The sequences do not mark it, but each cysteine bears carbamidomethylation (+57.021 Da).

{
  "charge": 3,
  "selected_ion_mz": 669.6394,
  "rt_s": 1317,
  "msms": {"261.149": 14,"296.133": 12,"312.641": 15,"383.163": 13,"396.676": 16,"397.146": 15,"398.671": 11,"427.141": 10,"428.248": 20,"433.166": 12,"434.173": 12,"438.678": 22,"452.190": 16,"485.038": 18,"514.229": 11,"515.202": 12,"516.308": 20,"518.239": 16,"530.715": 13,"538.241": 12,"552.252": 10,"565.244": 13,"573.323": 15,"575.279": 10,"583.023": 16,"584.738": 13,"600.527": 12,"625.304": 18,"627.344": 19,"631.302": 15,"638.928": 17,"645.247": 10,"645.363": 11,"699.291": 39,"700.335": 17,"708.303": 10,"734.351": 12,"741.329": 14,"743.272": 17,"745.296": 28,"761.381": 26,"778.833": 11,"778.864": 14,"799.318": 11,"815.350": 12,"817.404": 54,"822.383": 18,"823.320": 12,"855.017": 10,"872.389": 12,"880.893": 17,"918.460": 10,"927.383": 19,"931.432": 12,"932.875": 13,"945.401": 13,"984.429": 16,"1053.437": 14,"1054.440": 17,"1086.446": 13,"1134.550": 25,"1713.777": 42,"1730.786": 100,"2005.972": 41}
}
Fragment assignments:
296.133  int ASH
383.163  int SASH
428.248  y4-NH3
433.166  b4-H2O
516.308  y5
627.344  y6-H2O
631.302  y13^2+
645.363  y6
734.351  y15-H2O^2+
778.864  y16^2+
817.404  y8
822.383  y17^2+
918.460  y9
927.383  b9-H2O
945.401  b9
984.429  b10-H2O
1713.777  y18-NH3
1730.786  y18
Candidate sequences:
1. EFSSASHQAGSTGDEALANK (probable)
Elemental formula: C82H127N25O34; Backbone bonds with an ion: 9 of 19; Observed mass: 2005.896 Da; Order taken from the database: E1-F2, A5-H7, Q8-A9, G10-S11, G13-D14, A16-K20

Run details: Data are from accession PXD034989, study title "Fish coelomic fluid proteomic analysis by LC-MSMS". Proteins were subjected to digestion with trypsin. Spectra from timsTOF Pro.